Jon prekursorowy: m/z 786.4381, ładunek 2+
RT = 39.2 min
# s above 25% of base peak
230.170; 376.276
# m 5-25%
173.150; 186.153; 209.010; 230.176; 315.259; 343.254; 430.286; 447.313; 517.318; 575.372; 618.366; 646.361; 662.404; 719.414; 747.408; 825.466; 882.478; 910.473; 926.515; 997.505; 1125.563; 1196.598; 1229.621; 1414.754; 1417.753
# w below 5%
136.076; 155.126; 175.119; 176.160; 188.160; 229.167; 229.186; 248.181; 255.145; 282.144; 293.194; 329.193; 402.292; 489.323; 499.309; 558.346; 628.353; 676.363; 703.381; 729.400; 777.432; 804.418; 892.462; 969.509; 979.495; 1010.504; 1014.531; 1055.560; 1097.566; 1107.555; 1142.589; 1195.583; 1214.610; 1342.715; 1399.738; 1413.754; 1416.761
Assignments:
230.170 → intact tag
376.276 → y1+
343.254 → b1+
646.361 → b4+
315.259 → a1+
447.313 → y2+
662.404 → y4+
747.408 → b5+
430.286 → b2+
910.473 → b6+
1229.621 → y9+
618.366 → a4+
825.466 → y5+
926.515 → y6+
517.318 → b3+
1125.563 → b8+
997.505 → b7+
575.372 → y3+
882.478 → a6+
1196.598 → b9+
719.414 → a5+
1142.589 → y8+
1107.555 → b8-H2O+
729.400 → b5-H2O+
402.292 → a2+
777.432 → p-H2O++
979.495 → b7-H2O+
1097.566 → a8+
892.462 → b6-H2O+
136.076 → imm. Y
969.509 → a7+
489.323 → a3+
558.346 → y3-NH3+
1055.560 → y7+
499.309 → b3-H2O+
628.353 → b4-H2O+
Proposed peptides:
- (+229.16)-LSSETYSQAK(+229.16)	almost certain, 99%
Mods: a TMT 6/10/11-plex tag on the N-terminus and a TMT 6/10/11-plex tag on K10
Theoretical neutral mass: 1570.8608 Da
Explained intensity: 76%
Measured neutral mass: 1570.862 Da

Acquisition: Organism(s): Homo sapiens. Experimental condition: run type: fraction series; material: cells; fraction: 4. Digestion of the proteins employed trypsin. The spectra come from Q Exactive HF, and fragmentation was by HCD.